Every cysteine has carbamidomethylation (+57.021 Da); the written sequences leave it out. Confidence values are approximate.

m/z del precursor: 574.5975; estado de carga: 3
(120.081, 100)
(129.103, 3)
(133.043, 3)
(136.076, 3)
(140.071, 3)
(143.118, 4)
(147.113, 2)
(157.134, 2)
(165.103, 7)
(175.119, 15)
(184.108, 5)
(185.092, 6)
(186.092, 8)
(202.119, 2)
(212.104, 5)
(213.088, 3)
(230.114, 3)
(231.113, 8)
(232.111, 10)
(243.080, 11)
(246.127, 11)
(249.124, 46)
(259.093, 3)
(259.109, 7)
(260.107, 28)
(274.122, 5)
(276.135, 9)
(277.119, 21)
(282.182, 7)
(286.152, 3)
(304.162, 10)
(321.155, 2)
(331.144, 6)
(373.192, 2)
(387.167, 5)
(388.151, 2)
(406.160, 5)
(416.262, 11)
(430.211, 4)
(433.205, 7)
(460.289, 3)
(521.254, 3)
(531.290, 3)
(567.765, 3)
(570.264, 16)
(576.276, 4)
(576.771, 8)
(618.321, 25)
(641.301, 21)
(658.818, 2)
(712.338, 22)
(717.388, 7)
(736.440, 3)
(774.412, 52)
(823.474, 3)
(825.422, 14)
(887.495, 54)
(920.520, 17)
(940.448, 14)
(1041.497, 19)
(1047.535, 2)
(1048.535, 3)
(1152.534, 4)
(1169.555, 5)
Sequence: FEEFQTDLAAHEER
Posterior probability: 99%
Modified residues: none
Theoretical neutral mass: 1720.7693 Da
Precursor error: +0.8 ppm
Explained intensity: 52%
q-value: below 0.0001
Source protein: Spectrin alpha chain, non-erythrocytic 1 (sptan1, A0A8C4ER16)
Species: Dicentrarchus labrax
Fragment matches:
(120.081, 100) imm. F
(129.103, 3) ?
(133.043, 3) ?
(136.076, 3) ?
(140.071, 3) ?
(143.118, 4) ?
(147.113, 2) ?
(157.134, 2) ?
(165.103, 7) ?
(175.119, 15) y1
(184.108, 5) ?
(185.092, 6) ?
(186.092, 8) ?
(202.119, 2) QT-CO internal
(212.104, 5) QT-H2O internal
(213.088, 3) ?
(230.114, 3) QT internal
(231.113, 8) ?
(232.111, 10) ?
(243.080, 11) ?
(246.127, 11) ?
(249.124, 46) a2
(259.093, 3) EE internal
(259.109, 7) b2-H2O
(260.107, 28) ?
(274.122, 5) ?
(276.135, 9) FQ internal
(277.119, 21) b2
(282.182, 7) ?
(286.152, 3) y2-H2O
(304.162, 10) y2
(321.155, 2) y5++
(331.144, 6) ?
(373.192, 2) ?
(387.167, 5) ?
(388.151, 2) b3-H2O
(406.160, 5) b3
(416.262, 11) ?
(430.211, 4) ?
(433.205, 7) y3
(460.289, 3) ?
(521.254, 3) y9++
(531.290, 3) ?
(567.765, 3) ?
(570.264, 16) y4
(576.276, 4) y10-H2O++
(576.771, 8) y10-NH3++
(618.321, 25) ?
(641.301, 21) y5
(658.818, 2) y11++
(712.338, 22) y6
(717.388, 7) ?
(736.440, 3) ?
(774.412, 52) ?
(823.474, 3) ?
(825.422, 14) y7
(887.495, 54) ?
(920.520, 17) ?
(940.448, 14) y8
(1041.497, 19) y9
(1047.535, 2) ?
(1048.535, 3) ?
(1152.534, 4) ?
(1169.555, 5) y10

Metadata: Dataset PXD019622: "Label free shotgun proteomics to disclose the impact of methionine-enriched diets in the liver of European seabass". The sample was prepared from Dicentrarchus labrax. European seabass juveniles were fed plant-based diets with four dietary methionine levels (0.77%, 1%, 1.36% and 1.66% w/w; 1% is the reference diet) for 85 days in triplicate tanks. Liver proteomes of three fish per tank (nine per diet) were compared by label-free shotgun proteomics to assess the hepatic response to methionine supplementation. The sample: material: liver; time: 85 days of feeding. Digestion enzyme: trypsin. Instrument | Q Exactive.